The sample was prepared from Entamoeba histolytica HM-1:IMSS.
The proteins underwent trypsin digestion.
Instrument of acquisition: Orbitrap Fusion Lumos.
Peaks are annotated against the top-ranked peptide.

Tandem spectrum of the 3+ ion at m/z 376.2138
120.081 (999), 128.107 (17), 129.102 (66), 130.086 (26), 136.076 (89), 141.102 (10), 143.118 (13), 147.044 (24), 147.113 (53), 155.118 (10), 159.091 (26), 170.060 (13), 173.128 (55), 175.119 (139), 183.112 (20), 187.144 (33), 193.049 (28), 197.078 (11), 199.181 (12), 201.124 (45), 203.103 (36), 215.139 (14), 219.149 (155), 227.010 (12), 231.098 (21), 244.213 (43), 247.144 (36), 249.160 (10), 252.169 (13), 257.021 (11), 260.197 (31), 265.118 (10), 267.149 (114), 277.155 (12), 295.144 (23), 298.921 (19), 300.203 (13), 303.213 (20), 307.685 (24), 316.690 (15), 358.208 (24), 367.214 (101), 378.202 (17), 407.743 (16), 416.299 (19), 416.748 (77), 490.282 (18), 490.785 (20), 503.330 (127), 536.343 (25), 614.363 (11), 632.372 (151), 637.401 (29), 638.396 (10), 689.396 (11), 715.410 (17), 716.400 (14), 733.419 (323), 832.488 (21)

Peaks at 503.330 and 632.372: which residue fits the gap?
The gap is 129.042, which matches glutamate (E), residue mass 129.043.

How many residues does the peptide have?
It contains 9 residues.

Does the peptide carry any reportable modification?
No reportable modification.

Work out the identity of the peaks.
y1 +R at 175.119, y2 +K at 303.213, y3 +L at 416.299, y4 +S at 503.330, y4^2 at 252.169, y5 +E at 632.372, y5^2 at 316.690, y6 +T at 733.419, y6^2 at 367.214, y7 +V at 832.488, y7^2 at 416.748, y8^2 +F at 490.282, b2 +FF at 295.144, y5-H2O at 614.363, y5-H2O^2 at 307.685, y6-H2O at 715.410, y6-NH3 at 716.400, y6-H2O^2 at 358.208, y7-H2O^2 at 407.743, a2 at 267.149, int. VT-CO at 173.128, int. VT-H2O at 183.112, int. VT at 201.124, int. TE-CO at 203.103, int. FV-CO at 219.149, int. TE at 231.098, int. FV at 247.144, imm F at 120.081, y8^2 iso1 at 490.785

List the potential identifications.
- FFVTESLKR: 99%

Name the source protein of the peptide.
Mitochondrial carrier protein, putative (EHI_095150, C4M4S8), residues 80 to 88.

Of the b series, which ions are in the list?
b2.